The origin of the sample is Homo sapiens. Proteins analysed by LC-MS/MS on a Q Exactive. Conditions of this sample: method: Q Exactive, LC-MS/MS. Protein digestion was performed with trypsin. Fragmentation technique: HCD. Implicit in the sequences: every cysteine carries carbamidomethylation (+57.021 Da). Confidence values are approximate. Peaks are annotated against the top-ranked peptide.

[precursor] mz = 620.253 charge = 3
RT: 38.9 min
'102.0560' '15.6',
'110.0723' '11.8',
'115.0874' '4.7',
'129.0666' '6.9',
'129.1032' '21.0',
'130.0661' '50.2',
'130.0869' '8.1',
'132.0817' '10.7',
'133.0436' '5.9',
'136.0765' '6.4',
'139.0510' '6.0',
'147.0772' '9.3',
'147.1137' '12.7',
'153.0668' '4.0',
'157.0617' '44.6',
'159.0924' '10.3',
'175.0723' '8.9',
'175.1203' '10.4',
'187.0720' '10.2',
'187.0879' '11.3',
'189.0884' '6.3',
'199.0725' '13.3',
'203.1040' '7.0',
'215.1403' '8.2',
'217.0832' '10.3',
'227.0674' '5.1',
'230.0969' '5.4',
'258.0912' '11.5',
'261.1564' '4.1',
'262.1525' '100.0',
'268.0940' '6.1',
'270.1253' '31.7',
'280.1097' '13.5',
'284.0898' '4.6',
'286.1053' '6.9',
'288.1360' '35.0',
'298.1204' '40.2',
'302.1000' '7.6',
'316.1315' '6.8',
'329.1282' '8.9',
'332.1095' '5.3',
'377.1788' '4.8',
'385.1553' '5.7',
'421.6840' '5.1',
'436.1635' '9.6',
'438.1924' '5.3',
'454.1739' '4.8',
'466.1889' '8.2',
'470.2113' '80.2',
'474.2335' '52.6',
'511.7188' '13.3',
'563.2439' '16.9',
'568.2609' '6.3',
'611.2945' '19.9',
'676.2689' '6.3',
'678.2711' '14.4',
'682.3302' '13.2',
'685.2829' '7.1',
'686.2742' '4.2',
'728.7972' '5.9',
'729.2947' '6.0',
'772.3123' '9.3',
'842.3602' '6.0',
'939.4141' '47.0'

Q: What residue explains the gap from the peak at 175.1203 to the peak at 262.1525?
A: A difference of 87.0322 is observed; it matches serine (S), residue mass 87.0320.

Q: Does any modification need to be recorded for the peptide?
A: Yes, list deamidation on N14.

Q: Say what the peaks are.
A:
| m/z | ion |
|---|---|
| 102.0560 | a1 |
| 110.0723 | imm(H) |
| 133.0436 | imm(C(cam)) |
| 147.0772 | int. SS-CO |
| 157.0617 | int. SS-H2O |
| 159.0924 | imm(W) |
| 175.0723 | int. SS |
| 175.1203 | y1 |
| 187.0720 | int. GE |
| 189.0884 | int. SE-CO |
| 199.0725 | int. SE-H2O |
| 217.0832 | int. SE |
| 230.0969 | int. PC-CO |
| 258.0912 | int. PC |
| 262.1525 | y2 |
| 284.0898 | int. EDG-H2O |
| 288.1360 | a2 |
| 298.1204 | b2-H2O |
| 302.1000 | int. EDG |
| 316.1315 | b2 |
| 329.1282 | int. PCA |
| 332.1095 | int. SED |
| 377.1788 | y3 |
| 385.1553 | b3-H2O |
| 421.6840 | y7²⁺ |
| 466.1889 | int. PCAH |
| 470.2113 | y8²⁺ |
| 474.2335 | y4 |
| 563.2439 | y10²⁺ |
| 611.2945 | y5 |
| 676.2689 | y12-H2O²⁺ |
| 678.2711 | int. PCAHPN(+0.98) |
| 682.3302 | y6 |
| 685.2829 | y12²⁺ |
| 728.7972 | y13²⁺ |
| 729.2947 | y13²⁺ M+1 |
| 772.3123 | y14²⁺ |
| 842.3602 | y7 |
| 939.4141 | y8 |

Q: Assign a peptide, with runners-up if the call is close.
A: EWSSEDGEPCAHPN(+0.98)SR
How sure: 0.99

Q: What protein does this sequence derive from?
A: Phosphoenolpyruvate carboxykinase, cytosolic [GTP] (PCK1, P35558), residues 390 to 405.

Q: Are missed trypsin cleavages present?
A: There are none.

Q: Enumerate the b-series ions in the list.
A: b2.

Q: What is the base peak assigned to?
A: The peak at m/z 262.1525 belongs to y2, i.e. the last 2 residues (SR), charge 1+.